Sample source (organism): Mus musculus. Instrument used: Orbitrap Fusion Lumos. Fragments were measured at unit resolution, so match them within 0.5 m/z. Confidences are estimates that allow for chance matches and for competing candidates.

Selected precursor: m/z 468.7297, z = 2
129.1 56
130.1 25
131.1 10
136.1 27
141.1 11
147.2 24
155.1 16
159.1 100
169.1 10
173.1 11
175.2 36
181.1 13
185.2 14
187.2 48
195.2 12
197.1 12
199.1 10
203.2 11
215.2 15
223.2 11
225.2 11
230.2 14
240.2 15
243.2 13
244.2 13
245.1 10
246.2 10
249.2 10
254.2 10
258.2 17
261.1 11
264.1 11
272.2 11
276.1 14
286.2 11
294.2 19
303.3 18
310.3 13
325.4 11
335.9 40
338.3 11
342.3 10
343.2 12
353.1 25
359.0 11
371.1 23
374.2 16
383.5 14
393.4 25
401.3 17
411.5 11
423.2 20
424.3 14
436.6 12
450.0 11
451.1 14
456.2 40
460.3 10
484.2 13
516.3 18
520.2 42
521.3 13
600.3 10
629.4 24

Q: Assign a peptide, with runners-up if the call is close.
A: SVVMPM(ox)EK [near certain]

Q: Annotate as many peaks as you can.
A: y_1-H2O 129.1, y_1 147.2, a_2 159.1, b_2-H2O 169.1, b_2 187.2, a_3 or y_2-H2O 258.2, y_2 276.1, b_3 286.2, y_3 423.2, y_4 520.2, y_4 13C 521.3